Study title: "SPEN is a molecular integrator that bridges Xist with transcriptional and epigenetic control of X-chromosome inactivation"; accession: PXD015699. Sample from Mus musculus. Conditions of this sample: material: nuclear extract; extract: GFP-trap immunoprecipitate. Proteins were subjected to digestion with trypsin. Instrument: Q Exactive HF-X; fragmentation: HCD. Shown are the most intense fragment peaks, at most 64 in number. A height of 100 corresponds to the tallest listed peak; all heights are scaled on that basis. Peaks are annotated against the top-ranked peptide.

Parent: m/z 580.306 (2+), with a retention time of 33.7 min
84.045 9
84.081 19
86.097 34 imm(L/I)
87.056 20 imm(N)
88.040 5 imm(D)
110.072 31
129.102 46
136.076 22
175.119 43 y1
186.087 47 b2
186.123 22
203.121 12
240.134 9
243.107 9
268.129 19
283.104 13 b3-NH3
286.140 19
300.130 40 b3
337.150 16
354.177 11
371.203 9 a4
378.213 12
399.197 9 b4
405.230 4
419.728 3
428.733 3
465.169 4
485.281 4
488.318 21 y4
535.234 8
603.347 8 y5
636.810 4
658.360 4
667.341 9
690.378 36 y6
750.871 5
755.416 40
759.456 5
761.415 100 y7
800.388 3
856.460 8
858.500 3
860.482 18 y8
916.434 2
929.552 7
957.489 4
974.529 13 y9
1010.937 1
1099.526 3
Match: ANNVASDTLVR (99%)
Molecular formula: C47H82N16O18
Monoisotopic mass: 1158.5993 Da
Backbone bonds with an ion: 7 of 10
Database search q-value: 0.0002
Protein match: Nibrin (Nbn, Q9R207)
Location: 414-424
Precursor neutral mass: 1158.597 Da
Order not shown by the fragments: A1-N2, T8-V10